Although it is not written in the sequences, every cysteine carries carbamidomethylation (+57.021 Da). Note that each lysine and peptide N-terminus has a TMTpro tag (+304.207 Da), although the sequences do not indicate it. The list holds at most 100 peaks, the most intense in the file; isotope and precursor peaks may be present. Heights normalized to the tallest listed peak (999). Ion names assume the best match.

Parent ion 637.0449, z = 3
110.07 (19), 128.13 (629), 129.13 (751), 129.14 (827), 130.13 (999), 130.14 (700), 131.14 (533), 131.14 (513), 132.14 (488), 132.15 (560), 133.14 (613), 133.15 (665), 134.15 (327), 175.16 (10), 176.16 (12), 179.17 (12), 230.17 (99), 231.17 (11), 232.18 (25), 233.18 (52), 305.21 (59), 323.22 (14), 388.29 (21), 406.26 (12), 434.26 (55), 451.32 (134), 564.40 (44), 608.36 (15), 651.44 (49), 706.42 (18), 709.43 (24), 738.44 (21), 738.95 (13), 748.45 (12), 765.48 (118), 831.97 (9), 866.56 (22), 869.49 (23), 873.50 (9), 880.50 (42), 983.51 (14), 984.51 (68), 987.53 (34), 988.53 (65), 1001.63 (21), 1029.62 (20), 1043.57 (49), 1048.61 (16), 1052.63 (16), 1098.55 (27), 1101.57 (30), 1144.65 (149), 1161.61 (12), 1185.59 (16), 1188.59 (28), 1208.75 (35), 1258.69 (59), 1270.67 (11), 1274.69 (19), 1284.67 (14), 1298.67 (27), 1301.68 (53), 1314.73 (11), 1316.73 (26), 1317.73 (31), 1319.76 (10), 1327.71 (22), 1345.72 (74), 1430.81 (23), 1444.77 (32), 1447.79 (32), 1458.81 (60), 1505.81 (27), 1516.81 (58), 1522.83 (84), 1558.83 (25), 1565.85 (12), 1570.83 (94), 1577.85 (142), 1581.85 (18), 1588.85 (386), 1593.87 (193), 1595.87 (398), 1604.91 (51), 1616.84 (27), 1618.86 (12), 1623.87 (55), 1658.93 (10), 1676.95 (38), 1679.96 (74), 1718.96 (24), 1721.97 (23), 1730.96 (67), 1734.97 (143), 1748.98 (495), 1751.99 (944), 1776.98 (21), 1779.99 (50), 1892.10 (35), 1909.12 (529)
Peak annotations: 130.13 = reporter, 129.14 = reporter, 129.13 = reporter, 130.14 = reporter, 133.15 = reporter, 128.13 = reporter, 133.14 = reporter, 132.15 = reporter, 131.14 = reporter, 1909.12 = p, 131.14 = reporter, 132.14 = reporter, 134.15 = reporter, 1144.65 = b_4, 451.32 = y_1, 765.48 = y_4, 1345.72 = b_6, 1458.81 = b_7, 305.21 = tag ion, 1258.69 = b_5, 434.26 = b_1, 1043.57 = y_6, 651.44 = y_3, 564.40 = y_2, 880.50 = y_5, 1317.73 = a_6, 1430.81 = a_7, 866.56 = b_2, 1327.71 = b_6-H2O, 738.44 = y_7^2, 1001.63 = a_3, 1029.62 = b_3, 748.45 = y_4-NH3, 406.26 = a_1
Interpretation: EKYDNSLK
Est. probability: 99%
Formula: C67[13C]21H144N14[15N]6O25
Calculated mass: 1908.1138 Da
Intensity explained: 67%
Observed mass: 1908.113 Da
Cleavage: one end was not made by the enzyme
Order not shown by the fragments: none

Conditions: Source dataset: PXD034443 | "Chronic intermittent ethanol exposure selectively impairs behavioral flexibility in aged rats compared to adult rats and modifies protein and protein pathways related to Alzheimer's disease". Species: Rattus norvegicus. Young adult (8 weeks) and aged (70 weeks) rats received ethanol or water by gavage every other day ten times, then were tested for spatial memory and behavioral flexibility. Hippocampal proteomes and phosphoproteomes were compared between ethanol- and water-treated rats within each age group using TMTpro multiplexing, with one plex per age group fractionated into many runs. Recorded for this sample: material: hippocampus; time: aged (70 weeks old at start); tmt mix: ethanol gavage and water gavage rats; fraction: 17. Enzyme used for proteolysis: trypsin. The peptides were measured on Q Exactive HF.